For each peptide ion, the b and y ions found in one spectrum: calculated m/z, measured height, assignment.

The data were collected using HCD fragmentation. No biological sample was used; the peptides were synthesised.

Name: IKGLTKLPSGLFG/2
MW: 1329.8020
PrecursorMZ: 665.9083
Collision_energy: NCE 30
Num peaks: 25
223.1077 100 y2
242.1863 45 b2
299.2078 11 b3
336.1918 3 y3
393.2133 2 y4
412.2918 8 b4
480.2453 1 y5
498.3160 22 b10 2+
513.3395 35 b5
554.8581 37 b11 2+
577.2980 63 y6
609.3663 45 y12 2+
628.3923 18 b12 2+
641.4344 14 b6
690.3821 14 y7
754.5186 25 b7
818.4771 9 y8
851.5713 2 b8
919.5247 20 y9
938.6033 2 b9
995.6248 13 b10
1032.6088 6 y10
1089.6302 61 y11
1108.7089 30 b11
1217.7252 1 y12

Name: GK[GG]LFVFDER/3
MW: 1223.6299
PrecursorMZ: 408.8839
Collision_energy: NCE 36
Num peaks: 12
175.1190 25 y1
283.6321 1 y4 2+
300.1666 11 b2
304.1616 100 y2
413.2507 15 b3
419.1885 25 y3
560.3191 7 b4
566.2569 37 y4
659.3875 1 b5
665.3253 20 y5
812.3937 4 y6
925.4778 1 y7

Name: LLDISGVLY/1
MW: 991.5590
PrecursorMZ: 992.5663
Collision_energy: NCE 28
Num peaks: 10
227.1754 6 b2
295.1652 15 y2
342.2024 45 b3
455.2864 15 b4
538.2871 5 y5
542.3184 12 b5
599.3399 28 b6
651.3712 2 y6
698.4083 100 b7
811.4924 21 b8

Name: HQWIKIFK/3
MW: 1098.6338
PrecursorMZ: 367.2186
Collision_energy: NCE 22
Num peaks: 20
147.1128 33 y1
204.1363 6 y3 2+
226.6057 3 b3 2+
266.1248 45 b2
268.1837 18 y4 2+
283.1477 2 b4 2+
294.1812 54 y2
324.7258 3 y5 2+
347.1952 3 b5 2+
403.7372 51 b6 2+
407.2653 77 y3
417.7654 9 y6 2+
452.2041 100 b3
477.2714 41 b7 2+
481.7947 16 y7 2+
535.3602 75 y4
565.2881 71 b4
648.4443 7 y5
693.3831 23 b5
806.4672 3 b6